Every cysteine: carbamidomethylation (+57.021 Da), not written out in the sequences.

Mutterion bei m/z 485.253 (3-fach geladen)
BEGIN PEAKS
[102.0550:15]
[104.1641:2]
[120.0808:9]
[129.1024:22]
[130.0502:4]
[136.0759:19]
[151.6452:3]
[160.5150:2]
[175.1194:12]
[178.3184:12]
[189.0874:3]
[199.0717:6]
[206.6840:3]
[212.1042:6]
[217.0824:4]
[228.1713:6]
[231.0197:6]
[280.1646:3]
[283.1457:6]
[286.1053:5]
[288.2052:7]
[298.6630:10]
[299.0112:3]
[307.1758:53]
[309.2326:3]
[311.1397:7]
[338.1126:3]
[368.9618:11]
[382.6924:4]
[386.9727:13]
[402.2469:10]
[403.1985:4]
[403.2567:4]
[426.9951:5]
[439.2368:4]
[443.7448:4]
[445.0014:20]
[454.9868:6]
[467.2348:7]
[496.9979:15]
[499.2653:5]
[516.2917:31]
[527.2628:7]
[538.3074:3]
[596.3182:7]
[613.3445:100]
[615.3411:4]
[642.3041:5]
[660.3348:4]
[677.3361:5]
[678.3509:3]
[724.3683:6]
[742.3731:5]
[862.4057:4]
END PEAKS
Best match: VKFYSSEPNNLR
Estimated confidence: 99%
Modifications: none; Molecular formula: C65H100N18O20; Calculated monoisotopic mass: 1452.7361 Da; Explained intensity: 63%; Source protein: Band 4.1-like protein 5 (EPB41L5, Q9HCM4); Residues: 120-131; Observed mass: 1452.737 Da
Ions assigned: 613.3445 (y5), 307.1758 (y5++), 516.2917 (y4), 136.0759 (immonium Y), 102.0550 (immonium E), 175.1194 (y1), 402.2469 (y3), 298.6630 (y5-NH3++), 120.0808 (immonium F), 596.3182 (y5-NH3), 311.1397 (internal FY), 288.2052 (y2), 199.0717 (internal SE-H2O), 212.1042 (internal PN), 724.3683 (y6-H2O), 228.1713 (b2), 283.1457 (internal FY-CO), 499.2653 (y4-NH3), 217.0824 (internal SE), 439.2368 (internal KFY), 538.3074 (b4), 189.0874 (internal SE-CO)

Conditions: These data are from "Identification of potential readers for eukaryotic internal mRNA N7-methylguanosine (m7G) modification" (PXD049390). The sample originates from Homo sapiens. Experimental condition: strain: HepG2; material: cell lysate; extract: biotinylated RNA probe streptavidin pull-down; fraction: gel band 05. Protease: trypsin. Analysis was carried out on Orbitrap Fusion Lumos.